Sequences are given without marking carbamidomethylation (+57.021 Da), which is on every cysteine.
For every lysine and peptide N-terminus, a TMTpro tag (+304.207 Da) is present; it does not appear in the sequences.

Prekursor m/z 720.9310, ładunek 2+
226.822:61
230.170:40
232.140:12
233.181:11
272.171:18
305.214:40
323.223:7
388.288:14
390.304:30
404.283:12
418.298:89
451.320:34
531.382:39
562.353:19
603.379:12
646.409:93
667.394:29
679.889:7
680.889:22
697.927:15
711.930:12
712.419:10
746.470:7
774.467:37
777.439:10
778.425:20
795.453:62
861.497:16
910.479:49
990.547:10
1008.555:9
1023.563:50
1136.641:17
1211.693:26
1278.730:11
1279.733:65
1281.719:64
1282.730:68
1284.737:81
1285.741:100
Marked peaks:
y1 +K: 451.32
y3 +SE: 667.39
y4 +Q: 795.45
y5 +D: 910.48
y6 +I: 1023.56
b1 +I: 418.30
b2 +I: 531.38
b3 +D: 646.41
b4 +Q: 774.47
b5 +S: 861.50
b6 +E: 990.55
y2-18: 562.35
y4-18: 777.44
y4-17: 778.43
a1: 390.30
a4: 746.47
p-18^2: 711.93
p-17^2: 712.42
tag ion: 305.21
ID: IIDQSEK, probability 60%; or IIDSQEK, probability 15%
Two adjacent residues could be the other way round.
Neutral mass: 1439.847 Da

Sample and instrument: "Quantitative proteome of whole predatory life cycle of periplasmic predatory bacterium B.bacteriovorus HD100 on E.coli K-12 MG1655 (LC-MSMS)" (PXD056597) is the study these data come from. The sample analysed here came from Bdellovibrio bacteriovorus HD100. Experimental condition: strain: HD100 and K-12 MG1655; material: cell pellet; genotype: wild type; medium: Ca/HEPES buffer. Peptides were produced with trypsin as the protease. Data were collected on Orbitrap Fusion Lumos.